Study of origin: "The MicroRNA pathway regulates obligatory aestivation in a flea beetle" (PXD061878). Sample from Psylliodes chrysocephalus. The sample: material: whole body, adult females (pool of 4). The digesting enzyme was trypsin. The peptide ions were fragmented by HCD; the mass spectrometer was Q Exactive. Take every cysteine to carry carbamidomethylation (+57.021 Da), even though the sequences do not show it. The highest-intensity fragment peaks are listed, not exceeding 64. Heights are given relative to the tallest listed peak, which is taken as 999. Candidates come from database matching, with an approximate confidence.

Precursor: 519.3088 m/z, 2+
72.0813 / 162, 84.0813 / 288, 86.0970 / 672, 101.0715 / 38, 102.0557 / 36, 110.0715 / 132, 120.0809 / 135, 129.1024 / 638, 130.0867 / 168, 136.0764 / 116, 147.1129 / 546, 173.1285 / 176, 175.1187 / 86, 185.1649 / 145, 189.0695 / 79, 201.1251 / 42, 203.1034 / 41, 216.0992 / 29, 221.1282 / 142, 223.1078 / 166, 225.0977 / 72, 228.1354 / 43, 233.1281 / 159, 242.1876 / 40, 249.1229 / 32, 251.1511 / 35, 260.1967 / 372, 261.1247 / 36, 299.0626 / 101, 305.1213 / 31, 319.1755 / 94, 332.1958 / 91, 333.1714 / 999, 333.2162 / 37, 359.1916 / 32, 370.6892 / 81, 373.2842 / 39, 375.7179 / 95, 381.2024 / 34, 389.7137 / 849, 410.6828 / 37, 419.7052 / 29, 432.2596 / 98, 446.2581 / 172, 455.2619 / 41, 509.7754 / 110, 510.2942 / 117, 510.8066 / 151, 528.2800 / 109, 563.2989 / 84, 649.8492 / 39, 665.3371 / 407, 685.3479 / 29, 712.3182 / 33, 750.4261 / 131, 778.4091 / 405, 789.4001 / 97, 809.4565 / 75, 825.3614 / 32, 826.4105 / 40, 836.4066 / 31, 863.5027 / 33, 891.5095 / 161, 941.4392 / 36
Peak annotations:
147.1129,y1+
260.1967,y2+
373.2842,y3+
528.2800,b4+
665.3371,b5+
333.1714,b5++
778.4091,b6+
389.7137,b6++
891.5095,b7+
446.2581,b7++
129.1024,y1-H2O+
130.0867,y1-NH3+
242.1876,y2-H2O+
750.4261,y6-H2O+
375.7179,y6-H2O++
863.5027,y7-H2O+
432.2596,y7-H2O++
381.2024,b6-NH3++
510.2942,precursor-H2O++
251.1511,internal HL
84.0813,immonium K-NH3
86.0970,immonium L/I
102.0557,immonium E
110.0715,immonium H
Call: RIEEHLLK
Confidence in the match: 80%
Other possibilities: anything else, 20%
Neutral mass: 1036.603 Da